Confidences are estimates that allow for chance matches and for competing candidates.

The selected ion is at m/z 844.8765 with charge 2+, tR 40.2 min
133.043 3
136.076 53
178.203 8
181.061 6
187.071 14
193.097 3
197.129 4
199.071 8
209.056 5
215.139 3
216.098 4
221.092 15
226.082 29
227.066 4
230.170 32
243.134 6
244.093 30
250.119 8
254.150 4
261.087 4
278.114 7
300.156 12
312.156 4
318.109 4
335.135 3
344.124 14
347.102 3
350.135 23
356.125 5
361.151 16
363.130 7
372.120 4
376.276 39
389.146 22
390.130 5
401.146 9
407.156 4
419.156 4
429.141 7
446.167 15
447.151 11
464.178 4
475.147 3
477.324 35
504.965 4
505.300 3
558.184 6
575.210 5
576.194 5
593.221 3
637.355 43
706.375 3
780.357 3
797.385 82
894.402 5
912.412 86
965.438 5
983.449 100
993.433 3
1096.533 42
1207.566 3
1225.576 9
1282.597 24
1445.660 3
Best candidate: ENYGELADC(+57.02)C(+57.02)TK(+229.16)
How sure: 99%
Mods: carbamidomethylation on C9, carbamidomethylation on C10 and a TMT 6/10/11-plex tag on K12
Intensity explained: 86%
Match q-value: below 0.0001
From protein: Albumin (Alb, P07724)
Precursor neutral mass: 1687.738 Da
Order not fixed by the main ion series: none
Annotated peaks: 133.043 = C(cam) immonium, 136.076 = Y immonium, 187.071 = GE internal, 193.097 = YG-CO internal, 215.139 = EL-CO internal, 216.098 = a2+, 221.092 = YG internal, 226.082 = b2-H2O+, 227.066 = b2-NH3+, 230.170 = whole tag, 243.134 = EL internal, 244.093 = b2+, 250.119 = NY-CO internal, 278.114 = NY internal, 300.156 = GEL internal, 335.135 = NYG internal, 347.102 = ADC(+57.02) internal, 350.135 = YGE internal, 376.276 = y1+, 389.146 = b3-H2O+, 390.130 = b3-NH3+, 407.156 = b3+, 446.167 = b4-H2O+, 447.151 = b4-NH3+, 464.178 = b4+, 477.324 = y2+, 575.210 = b5-H2O+, 576.194 = b5-NH3+, 593.221 = b5+, 637.355 = y3+, 780.357 = y11++, 797.385 = y4+, 894.402 = y5-H2O+, 912.412 = y5+, 965.438 = y6-H2O+, 983.449 = y6+, 1096.533 = y7+, 1207.566 = y8-H2O+, 1225.576 = y8+, 1282.597 = y9+, 1445.660 = y10+

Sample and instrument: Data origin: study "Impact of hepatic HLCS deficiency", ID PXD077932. Source species: Mus musculus. Digestion of the proteins employed trypsin. Acquisition details: instrument Orbitrap Fusion Lumos, fragmentation HCD.